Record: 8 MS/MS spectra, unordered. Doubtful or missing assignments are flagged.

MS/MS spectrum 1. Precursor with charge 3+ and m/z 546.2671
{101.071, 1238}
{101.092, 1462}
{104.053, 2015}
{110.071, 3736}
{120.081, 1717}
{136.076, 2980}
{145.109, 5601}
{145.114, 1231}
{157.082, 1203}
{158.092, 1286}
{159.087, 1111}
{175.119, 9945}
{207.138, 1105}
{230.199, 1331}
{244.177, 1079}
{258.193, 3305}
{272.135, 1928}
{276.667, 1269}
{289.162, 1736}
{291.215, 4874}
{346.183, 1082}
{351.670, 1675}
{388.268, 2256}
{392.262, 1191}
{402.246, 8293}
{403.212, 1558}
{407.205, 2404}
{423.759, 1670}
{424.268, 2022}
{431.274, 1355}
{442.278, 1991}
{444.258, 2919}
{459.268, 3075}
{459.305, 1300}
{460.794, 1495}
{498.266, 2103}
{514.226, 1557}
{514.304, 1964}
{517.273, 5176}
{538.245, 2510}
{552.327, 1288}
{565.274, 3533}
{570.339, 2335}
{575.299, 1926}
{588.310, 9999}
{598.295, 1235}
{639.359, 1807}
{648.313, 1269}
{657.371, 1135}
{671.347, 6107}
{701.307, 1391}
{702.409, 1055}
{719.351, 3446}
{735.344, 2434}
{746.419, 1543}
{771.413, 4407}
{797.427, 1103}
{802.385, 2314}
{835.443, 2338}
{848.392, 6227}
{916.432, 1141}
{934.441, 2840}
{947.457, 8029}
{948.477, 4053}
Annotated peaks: 175.119: y1 +R | 289.162: y2 +N | 402.246: y3 +I | 517.273: y4 +D | 588.310: y5 +A | 719.351: y6 +M | 258.193: b1 +[iTRAQ4plex]-L | 442.278: b3 +PS | 570.339: b4 +Q | 657.371: b5 +S | 771.413: b6 +N | 158.092: y1-NH3 | 272.135: y2-NH3 | 351.670: y6-NH3++ | 802.385: y7-CH4SO | 916.432: y8-CH4SO | 424.268: b3-H2O | 552.327: b4-H2O | 639.359: b5-H2O | 230.199: a1 | 514.226: internal PSQSN | 101.071: Q immonium | 104.053: M immonium | 145.109: whole tag
First choice: [iTRAQ4plex]-LPSQSNM[Oxidation]MADINR 55%; else [iTRAQ4plex]-LPSQSNMM[Oxidation]ADINR 40%
These differ only in where the modification sits.
Protein: Flavin-containing monooxygenase (Gm4846, B2RWH8)

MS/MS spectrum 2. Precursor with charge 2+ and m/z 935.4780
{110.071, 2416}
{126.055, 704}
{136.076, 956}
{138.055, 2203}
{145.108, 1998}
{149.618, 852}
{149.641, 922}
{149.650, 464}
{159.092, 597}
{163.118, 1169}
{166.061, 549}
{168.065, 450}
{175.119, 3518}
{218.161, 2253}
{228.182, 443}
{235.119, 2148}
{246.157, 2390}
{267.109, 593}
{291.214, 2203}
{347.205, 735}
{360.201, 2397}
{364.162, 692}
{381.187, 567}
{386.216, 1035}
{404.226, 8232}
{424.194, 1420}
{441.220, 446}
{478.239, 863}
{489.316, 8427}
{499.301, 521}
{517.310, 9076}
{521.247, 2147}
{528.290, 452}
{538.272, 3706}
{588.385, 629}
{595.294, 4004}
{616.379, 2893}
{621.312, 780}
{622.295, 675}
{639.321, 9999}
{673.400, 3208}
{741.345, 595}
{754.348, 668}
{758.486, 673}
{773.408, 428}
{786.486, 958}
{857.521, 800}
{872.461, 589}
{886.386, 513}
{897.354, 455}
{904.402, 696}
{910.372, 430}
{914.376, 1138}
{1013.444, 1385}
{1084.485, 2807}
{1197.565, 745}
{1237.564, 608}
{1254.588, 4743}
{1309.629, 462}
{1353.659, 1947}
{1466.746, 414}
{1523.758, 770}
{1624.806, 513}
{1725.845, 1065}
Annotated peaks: 175.119: y1 +R | 441.220: y3 +HE | 538.272: y4 +P | 639.321: y5 +T | 754.348: y6 +D | 914.376: y7 +C[Carbamidomethyl] | 1013.444: y8 +V | 1084.485: y9 +A | 1197.565: y10 +L | 1254.588: y11 +G | 1353.659: y12 +V | 1466.746: y13 +L | 1523.758: y14 +G | 1624.806: y15 +T | 246.157: b1 +[iTRAQ4plex]-T | 347.205: b2 +T | 404.226: b3 +G | 517.310: b4 +L | 616.379: b5 +V | 673.400: b6 +G | 786.486: b7 +L | 857.521: b8 +A | 424.194: y3-NH3 | 521.247: y4-NH3 | 621.312: y5-H2O | 622.295: y5-NH3 | 897.354: y7-NH3 | 1237.564: y11-NH3 | 386.216: b3-H2O | 499.301: b4-H2O | 218.161: a1 | 489.316: a4 | 588.385: a5 | 758.486: a7 | 235.119: internal PH | 267.109: internal HE | 364.162: internal PHE | 110.071: H immonium | 145.108: whole tag
First choice: [iTRAQ4plex]-TTGLVGLAVC[Carbamidomethyl]DTPHER 90%
Modifications: an iTRAQ 4-plex tag on the N-terminus and carbamidomethylation on C10
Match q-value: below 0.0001
Protein: NADH dehydrogenase [ubiquinone] 1 alpha subcomplex subunit 5 (Ndufa5, Q9CPP6)

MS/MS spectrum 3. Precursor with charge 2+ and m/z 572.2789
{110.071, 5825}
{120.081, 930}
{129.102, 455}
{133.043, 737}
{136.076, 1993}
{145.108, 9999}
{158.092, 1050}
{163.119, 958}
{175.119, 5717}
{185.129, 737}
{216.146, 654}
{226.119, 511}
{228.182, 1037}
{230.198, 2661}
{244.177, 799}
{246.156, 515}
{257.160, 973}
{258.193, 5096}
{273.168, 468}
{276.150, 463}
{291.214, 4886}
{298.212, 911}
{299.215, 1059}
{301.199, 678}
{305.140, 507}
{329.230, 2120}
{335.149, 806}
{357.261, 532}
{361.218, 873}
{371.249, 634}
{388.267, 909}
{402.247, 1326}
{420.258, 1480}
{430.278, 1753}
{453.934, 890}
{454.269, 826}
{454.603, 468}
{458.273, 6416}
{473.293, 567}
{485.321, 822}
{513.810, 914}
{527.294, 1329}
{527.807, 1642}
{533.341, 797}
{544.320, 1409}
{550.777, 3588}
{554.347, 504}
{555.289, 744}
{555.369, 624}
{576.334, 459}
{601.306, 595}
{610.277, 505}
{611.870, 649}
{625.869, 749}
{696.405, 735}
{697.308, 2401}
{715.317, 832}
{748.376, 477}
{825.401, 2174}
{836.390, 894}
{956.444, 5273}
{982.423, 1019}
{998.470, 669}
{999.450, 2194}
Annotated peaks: 175.119: y1 +R | 361.218: y3 +SV | 836.390: y7 | 158.092: y1-NH3 | 257.160: y2-NH3 | 133.043: C(cam) immonium | 136.076: Y immonium | 145.108: whole tag
First choice: [iTRAQ4plex]-YTVC[Carbamidomethyl]DSVR 90%
Modifications: an iTRAQ 4-plex tag on the N-terminus and carbamidomethylation on C4
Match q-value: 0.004
Protein: Prothrombin (F2, P19221)

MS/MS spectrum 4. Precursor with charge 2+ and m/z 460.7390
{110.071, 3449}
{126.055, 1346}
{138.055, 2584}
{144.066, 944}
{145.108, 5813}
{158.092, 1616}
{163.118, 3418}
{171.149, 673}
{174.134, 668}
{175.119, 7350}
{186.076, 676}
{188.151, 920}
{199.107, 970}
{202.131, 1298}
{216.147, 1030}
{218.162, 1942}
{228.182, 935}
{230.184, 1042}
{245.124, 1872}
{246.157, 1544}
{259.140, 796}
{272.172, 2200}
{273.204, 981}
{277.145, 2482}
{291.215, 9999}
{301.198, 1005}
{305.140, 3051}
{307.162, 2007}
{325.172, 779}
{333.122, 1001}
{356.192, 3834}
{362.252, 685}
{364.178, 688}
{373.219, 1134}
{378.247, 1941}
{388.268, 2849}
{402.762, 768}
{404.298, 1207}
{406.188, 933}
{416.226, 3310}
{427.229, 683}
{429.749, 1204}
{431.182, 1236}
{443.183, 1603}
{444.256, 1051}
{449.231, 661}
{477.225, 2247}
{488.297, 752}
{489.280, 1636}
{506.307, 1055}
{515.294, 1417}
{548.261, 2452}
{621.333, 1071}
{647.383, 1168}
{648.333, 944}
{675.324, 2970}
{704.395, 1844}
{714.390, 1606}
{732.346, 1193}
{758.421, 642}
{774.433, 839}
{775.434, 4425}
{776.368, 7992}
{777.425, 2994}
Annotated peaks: 175.119: y1 +R | 373.219: y3 +PT | 444.256: y4 +A | 515.294: y5 +A | 675.324: y6 +C[Carbamidomethyl] | 246.157: b1 +[iTRAQ4plex]-T | 406.188: b2 +C[Carbamidomethyl] | 477.225: b3 +A | 548.261: b4 +A | 158.092: y1-NH3 | 259.140: y2-NH3 | 356.192: y3-NH3 | 427.229: y4-NH3 | 218.162: a1 | 449.231: a3 | 145.108: whole tag
First choice: [iTRAQ4plex]-TC[Carbamidomethyl]AAPTR 98%
Modifications: an iTRAQ 4-plex tag on the N-terminus and carbamidomethylation on C2
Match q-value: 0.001
Protein: Ankyrin-1 (Ank1, Q02357)

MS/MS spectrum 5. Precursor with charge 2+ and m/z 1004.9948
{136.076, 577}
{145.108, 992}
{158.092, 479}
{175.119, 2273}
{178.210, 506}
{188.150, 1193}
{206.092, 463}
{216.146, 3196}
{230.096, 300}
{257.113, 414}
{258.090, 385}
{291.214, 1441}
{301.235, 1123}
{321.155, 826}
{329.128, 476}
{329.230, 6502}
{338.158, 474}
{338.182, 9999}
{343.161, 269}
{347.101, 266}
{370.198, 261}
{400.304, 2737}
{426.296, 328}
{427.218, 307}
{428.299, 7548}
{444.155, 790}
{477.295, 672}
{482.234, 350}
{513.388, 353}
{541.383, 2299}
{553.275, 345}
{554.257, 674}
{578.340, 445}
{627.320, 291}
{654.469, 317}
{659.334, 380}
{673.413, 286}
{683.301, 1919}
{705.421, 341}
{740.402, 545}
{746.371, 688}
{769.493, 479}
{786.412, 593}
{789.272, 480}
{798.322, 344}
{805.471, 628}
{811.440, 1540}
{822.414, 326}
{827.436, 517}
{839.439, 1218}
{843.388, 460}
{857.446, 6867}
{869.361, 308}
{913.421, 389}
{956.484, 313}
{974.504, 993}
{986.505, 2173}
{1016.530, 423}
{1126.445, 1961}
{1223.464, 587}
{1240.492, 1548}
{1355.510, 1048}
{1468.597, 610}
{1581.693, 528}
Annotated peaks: 175.119: y1 +R | 338.182: y2 +Y | 554.257: y4 +TD | 683.301: y5 +E | 798.322: y6 +D | 869.361: y7 +A | 1126.445: y9 +PC[Carbamidomethyl] | 1240.492: y10 +N | 1355.510: y11 +D | 1468.597: y12 +L | 1581.693: y13 +L | 216.146: b1 +[iTRAQ4plex]-A | 329.230: b2 +L | 428.299: b3 +V | 541.383: b4 +L | 654.469: b5 +L | 769.493: b6 +D | 158.092: y1-NH3 | 321.155: y2-NH3 | 1223.464: y10-NH3 | 188.150: a1 | 301.235: a2 | 400.304: a3 | 513.388: a4 | 230.096: internal PC[Carbamidomethyl]-CO | 258.090: internal PC[Carbamidomethyl] | 329.128: internal PC[Carbamidomethyl]A | 343.161: internal LDN | 347.101: internal C[Carbamidomethyl]AD | 444.155: internal PC[Carbamidomethyl]AD | 136.076: Y immonium | 145.108: whole tag
First choice: [iTRAQ4plex]-ALVLLDNPC[Carbamidomethyl]ADETDYR 99%
Modifications: an iTRAQ 4-plex tag on the N-terminus and carbamidomethylation on C9
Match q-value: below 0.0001
Protein: Leucine-rich repeat-containing protein 23 (Lrrc23, O35125)

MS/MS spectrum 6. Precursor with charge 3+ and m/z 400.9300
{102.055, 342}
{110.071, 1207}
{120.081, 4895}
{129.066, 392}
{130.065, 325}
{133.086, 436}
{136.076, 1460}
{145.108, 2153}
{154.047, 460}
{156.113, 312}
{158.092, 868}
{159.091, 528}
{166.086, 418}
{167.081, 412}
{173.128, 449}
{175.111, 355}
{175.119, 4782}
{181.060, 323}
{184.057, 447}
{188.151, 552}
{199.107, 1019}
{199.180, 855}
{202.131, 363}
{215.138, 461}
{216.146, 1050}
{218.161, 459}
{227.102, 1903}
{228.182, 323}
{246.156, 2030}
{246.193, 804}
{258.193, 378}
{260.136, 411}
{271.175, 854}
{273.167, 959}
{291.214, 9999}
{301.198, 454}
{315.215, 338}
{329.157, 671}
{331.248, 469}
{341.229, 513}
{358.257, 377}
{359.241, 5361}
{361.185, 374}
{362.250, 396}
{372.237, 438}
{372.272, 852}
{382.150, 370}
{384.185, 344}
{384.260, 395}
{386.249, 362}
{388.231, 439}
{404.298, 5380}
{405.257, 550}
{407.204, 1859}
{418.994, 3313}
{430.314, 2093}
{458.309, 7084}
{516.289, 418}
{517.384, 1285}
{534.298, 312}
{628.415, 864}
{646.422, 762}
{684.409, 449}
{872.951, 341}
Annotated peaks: 291.214: y1 +K[iTRAQ4plex] | 404.298: y2 +I | 517.384: y3 +L | 646.422: y4 +E | 372.237: y5++ +P | 246.156: b1 +[iTRAQ4plex]-T | 359.241: b2 +L | 458.309: b3 +V | 684.409: b5 +PE | 628.415: y4-H2O | 341.229: b2-H2O | 218.161: a1 | 331.248: a2 | 430.314: a3 | 199.107: internal PE-CO | 227.102: internal PE | 102.055: E immonium | 145.108: whole tag
First choice: [iTRAQ4plex]-TLVPELIK[iTRAQ4plex] 99%
Modifications: an iTRAQ 4-plex tag on the N-terminus and an iTRAQ 4-plex tag on K8
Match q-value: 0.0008
Protein: Methylmalonyl-CoA mutase, mitochondrial (Mmut, P16332)

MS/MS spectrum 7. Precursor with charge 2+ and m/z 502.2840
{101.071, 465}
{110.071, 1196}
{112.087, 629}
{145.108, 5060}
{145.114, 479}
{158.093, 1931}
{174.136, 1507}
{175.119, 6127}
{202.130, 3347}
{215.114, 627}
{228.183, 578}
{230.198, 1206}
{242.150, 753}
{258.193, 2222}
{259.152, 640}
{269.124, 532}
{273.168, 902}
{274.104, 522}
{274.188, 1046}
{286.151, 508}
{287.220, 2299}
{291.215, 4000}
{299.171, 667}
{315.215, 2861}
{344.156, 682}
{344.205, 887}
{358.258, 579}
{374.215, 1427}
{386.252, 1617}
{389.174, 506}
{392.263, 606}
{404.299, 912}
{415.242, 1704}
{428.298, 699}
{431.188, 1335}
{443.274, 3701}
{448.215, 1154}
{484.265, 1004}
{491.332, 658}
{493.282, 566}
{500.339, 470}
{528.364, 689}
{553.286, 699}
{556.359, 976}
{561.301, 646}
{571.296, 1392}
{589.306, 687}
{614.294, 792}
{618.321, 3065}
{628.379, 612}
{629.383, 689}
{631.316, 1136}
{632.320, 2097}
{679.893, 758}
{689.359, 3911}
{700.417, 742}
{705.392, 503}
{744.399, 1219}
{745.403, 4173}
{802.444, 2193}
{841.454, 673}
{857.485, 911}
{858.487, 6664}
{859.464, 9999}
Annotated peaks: 175.119: y1 +R | 448.215: y4 +SGE | 561.301: y5 +I | 618.321: y6 +G | 689.359: y7 +A | 802.444: y8 +L | 202.130: b1 +[iTRAQ4plex]-G | 315.215: b2 +L | 386.252: b3 +A | 443.274: b4 +G | 556.359: b5 +I | 700.417: b7 +SG | 158.093: y1-NH3 | 286.151: y2-H2O | 344.156: y3-NH3 | 431.188: y4-NH3 | 174.136: a1 | 287.220: a2 | 358.258: a3 | 528.364: a5 | 493.282: parent-H2O++ | 242.150: internal LAG | 274.104: internal SGE | 112.087: R-NH3 immonium | 145.108: whole tag
First choice: [iTRAQ4plex]-GLAGISGER 99%
Modifications: an iTRAQ 4-plex tag on the N-terminus
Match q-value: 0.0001
Protein: CCA tRNA nucleotidyltransferase 1, mitochondrial (Trnt1, Q8K1J6)

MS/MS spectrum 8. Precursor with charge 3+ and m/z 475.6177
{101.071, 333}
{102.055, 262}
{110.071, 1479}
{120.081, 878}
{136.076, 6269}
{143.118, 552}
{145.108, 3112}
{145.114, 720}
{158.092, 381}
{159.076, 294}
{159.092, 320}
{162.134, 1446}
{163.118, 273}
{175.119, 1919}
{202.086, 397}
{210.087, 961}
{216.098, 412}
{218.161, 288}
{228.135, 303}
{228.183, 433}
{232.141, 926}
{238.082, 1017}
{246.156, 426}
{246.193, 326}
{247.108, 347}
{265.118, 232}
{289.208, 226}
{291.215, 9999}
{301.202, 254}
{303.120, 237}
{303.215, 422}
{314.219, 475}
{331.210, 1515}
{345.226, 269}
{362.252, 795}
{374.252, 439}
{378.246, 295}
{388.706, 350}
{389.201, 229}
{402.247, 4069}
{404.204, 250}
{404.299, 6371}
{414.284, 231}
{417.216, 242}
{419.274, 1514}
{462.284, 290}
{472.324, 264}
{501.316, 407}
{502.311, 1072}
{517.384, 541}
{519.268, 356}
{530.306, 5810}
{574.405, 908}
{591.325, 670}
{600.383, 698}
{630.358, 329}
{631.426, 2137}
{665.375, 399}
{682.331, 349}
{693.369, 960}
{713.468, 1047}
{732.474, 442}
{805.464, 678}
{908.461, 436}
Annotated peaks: 291.215: y1 +K[iTRAQ4plex] | 404.299: y2 +I | 517.384: y3 +I | 574.405: y4 +G | 631.426: y5 +G | 732.474: y6 +T | 232.141: b1 +[iTRAQ4plex]-S | 331.210: b2 +V | 402.247: b3 +A | 530.306: b4 +Q | 693.369: b5 +Y | 908.461: b8 +TGG | 303.215: a2 | 374.252: a3 | 502.311: a4 | 665.375: a5 | 159.076: internal TG | 216.098: internal TGG | 228.135: internal GGI | 247.108: internal YT-H2O | 265.118: internal YT | 101.071: Q immonium | 136.076: Y immonium | 145.108: whole tag
First choice: [iTRAQ4plex]-SVAQYTGGIIK[iTRAQ4plex] 99%
Modifications: an iTRAQ 4-plex tag on the N-terminus and an iTRAQ 4-plex tag on K11
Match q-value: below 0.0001
Protein: Mitochondrial-processing peptidase subunit alpha (Pmpca, Q9DC61)

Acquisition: The origin of the sample is Mus musculus. Conditions of this sample: material: sperm; itraq mix: Cmtm4 knockout and wild type. Digestion was done with trypsin. The measurements were made on Q Exactive.